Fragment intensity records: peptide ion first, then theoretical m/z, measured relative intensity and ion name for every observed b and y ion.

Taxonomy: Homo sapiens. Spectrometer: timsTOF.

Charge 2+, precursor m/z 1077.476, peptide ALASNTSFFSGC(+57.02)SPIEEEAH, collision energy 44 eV
[256.17] 1.000 b3
[356.16] 0.880 y3
[824.38] 0.641 y7
[911.41] 0.467 y8
[1362.56] 0.435 y12

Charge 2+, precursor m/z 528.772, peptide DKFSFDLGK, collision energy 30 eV
[204.13] 0.130 y2
[244.13] 0.114 b2
[317.22] 0.164 y3
[391.20] 0.311 b3
[432.25] 0.327 y4
[478.23] 0.086 b4
[579.31] 0.118 y5
[625.30] 0.068 b5
[666.35] 0.922 y6
[740.32] 0.190 b6
[813.41] 1.000 y7
[853.41] 0.068 b7
[910.43] 0.081 b8
[941.51] 0.118 y8

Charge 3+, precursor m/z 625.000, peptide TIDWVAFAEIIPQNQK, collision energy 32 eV
[330.17] 0.836 b3
[389.21] 0.340 y3
[516.25] 0.484 b4
[517.27] 0.686 y4
[614.33] 0.623 y5
[615.31] 1.000 b5
[686.35] 0.855 b6
[727.41] 0.566 y6
[833.42] 0.428 b7
[840.49] 0.509 y7
[886.47] 0.579 y15^2+
[904.46] 0.220 b8
[969.54] 0.409 y8
[1033.50] 0.560 b9
[1040.57] 0.396 y9
[1146.58] 0.214 b10

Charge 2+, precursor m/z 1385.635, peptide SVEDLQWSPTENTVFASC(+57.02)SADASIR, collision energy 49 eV
[544.26] 0.714 b5
[632.34] 0.222 y6
[672.32] 0.643 b6
[719.37] 0.310 y7
[858.40] 0.278 b7
[879.40] 0.683 y8
[945.43] 0.413 b8
[966.43] 0.413 y9
[1037.47] 0.627 y10
[1184.54] 0.683 y11
[1283.60] 0.635 y12
[1384.65] 0.413 y13
[1386.62] 1.000 b12